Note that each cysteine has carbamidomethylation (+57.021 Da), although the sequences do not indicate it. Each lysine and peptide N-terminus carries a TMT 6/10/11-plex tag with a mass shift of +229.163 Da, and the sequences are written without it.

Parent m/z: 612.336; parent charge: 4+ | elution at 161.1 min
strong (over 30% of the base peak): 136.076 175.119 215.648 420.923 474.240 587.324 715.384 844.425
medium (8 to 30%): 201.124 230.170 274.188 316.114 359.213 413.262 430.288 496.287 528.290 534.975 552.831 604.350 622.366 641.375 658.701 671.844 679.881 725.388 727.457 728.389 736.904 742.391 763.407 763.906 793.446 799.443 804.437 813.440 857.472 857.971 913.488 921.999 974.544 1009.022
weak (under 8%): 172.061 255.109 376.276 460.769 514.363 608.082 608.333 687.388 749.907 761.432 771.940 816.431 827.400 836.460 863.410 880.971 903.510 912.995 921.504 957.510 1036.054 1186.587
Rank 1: EDLQELNDRLAVYIDRVR
P(correct): 0.99
Also possible: none close
Modified residues: only the fixed ones; Chemical formula: C103[13C]4H177N30[15N]O34; Calculated monoisotopic mass: 2445.3179 Da; Bonds covered: 14 of 17; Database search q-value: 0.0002; Species: Homo sapiens; Precursor neutral mass: 2445.315 Da; Order not fixed by the main ion series: N7-D8, Y13-D15
What each peak is: 136.076 = imm Y; 175.119 = y(1); 215.648 = y(3) 2+; 230.170 = cleaved tag; 274.188 = y(2); 359.213 = b(1); 413.262 = y(3)-NH3; 420.923 = y(10) 3+; 430.288 = y(3); 460.769 = y(7) 2+; 474.240 = b(2); 496.287 = y(8) 2+; 528.290 = y(4)-NH3; 534.975 = y(13) 3+; 552.831 = y(9) 2+; 587.324 = b(3); 608.082 = p-NH3 4+; 608.333 = p-NH3 4+ isotope; 622.366 = y(10)-NH3 2+; 641.375 = y(5)-NH3; 671.844 = b(9) 2+; 679.881 = y(11)-NH3 2+; 687.388 = a(4); 715.384 = b(4); 728.389 = b(10) 2+; 736.904 = y(12)-NH3 2+; 763.906 = b(11) 2+; 793.446 = y(13)-NH3 2+; 804.437 = y(6)-NH3; 813.440 = b(12) 2+; 816.431 = a(5); 827.400 = b(5)-NH3; 844.425 = b(5); 857.472 = y(14)-H2O 2+; 857.971 = y(14)-NH3 2+; 903.510 = y(7)-NH3; 921.504 = y(15)-H2O 2+; 921.999 = y(15)-NH3 2+; 957.510 = b(6); 974.544 = y(8)-NH3; 1009.022 = b(15) 2+; 1036.054 = y(17)-NH3 2+; 1186.587 = b(8)

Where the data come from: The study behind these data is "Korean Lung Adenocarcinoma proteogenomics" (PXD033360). Material from Homo sapiens was analysed. Conditions of this sample: material: lung tissue; clinical group: never-smoker lung adenocarcinoma without EGFR or ALK alteration; extract: tryptic peptides, high-pH reversed-phase fraction, global proteome; fraction: 13. Peptides were generated by digestion with trypsin. Recorded with HCD fragmentation (instrument: Q Exactive).